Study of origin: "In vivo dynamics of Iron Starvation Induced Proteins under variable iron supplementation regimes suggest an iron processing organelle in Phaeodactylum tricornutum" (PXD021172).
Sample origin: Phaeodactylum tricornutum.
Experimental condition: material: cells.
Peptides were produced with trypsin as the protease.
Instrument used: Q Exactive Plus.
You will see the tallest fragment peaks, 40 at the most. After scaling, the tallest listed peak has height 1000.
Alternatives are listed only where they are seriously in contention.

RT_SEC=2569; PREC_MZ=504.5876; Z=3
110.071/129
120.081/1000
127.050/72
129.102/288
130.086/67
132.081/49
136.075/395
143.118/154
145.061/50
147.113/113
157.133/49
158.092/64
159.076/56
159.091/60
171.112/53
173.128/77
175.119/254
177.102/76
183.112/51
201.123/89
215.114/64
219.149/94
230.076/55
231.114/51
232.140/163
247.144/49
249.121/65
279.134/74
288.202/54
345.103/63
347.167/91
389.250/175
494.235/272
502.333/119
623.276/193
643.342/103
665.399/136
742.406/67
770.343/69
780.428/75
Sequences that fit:
- KSQLGEVFEFD(+57.02)R (70%)
Assignments: 175.119 (y(1)), 347.167 (y(2)), 494.235 (y(3)), 623.276 (y(4)), 770.343 (y(5)), 643.342 (b(6)), 742.406 (b(7)), 158.092 (y(1)-17), 143.118 (int. LG-28), 171.112 (int. LG), 219.149 (int. VF-28), 247.144 (int. VF), 120.081 (F immonium)